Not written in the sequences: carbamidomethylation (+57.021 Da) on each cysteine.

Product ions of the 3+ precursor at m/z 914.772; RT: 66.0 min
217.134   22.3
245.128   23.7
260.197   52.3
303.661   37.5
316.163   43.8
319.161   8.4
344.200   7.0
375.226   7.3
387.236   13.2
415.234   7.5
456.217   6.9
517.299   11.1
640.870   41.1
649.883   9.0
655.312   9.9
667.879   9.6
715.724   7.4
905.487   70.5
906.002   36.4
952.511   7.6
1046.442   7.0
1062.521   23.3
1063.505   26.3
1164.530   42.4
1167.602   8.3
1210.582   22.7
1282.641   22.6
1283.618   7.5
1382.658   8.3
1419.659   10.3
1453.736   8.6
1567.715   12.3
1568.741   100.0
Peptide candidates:
1. APFVGTGMEYQAAHDSGAAIIAQHN(deam)GK, probable
Modifications: deamidation on N25 | Molecular formula: C119H180N34O39S | Calculated mass: 2741.2868 Da | Explained intensity: 23% | Cleavages seen: 8 of 26 | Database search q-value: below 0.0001 | From protein: DNA-directed RNA polymerase subunit beta (rpoB, Q8DS46) | Location: 659-685 | Measured neutral mass: 2741.294 Da | Residues the ladder does not order: A1-F3, G5-H14, S16-A18, A19-I21, A22-Q23, N25-K27
Ion assignments: 319.161 (y3) | 456.217 (y4) | 655.312 (y6) | 952.511 (y9) | 1167.602 (y12) | 1282.641 (y13) | 1164.530 (y23^2) | 316.163 (b3) | 415.234 (b4) | 387.236 (a4)

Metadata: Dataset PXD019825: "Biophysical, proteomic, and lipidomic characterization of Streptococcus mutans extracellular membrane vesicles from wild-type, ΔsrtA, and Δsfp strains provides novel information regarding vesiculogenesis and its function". The biological material was derived from Streptococcus mutans serotype C. Conditions of this sample: material: cytoplasmic membrane; medium: Terleckyj defined medium; genotype: wild type. The digest was prepared with trypsin. Data acquired on Q Exactive HF.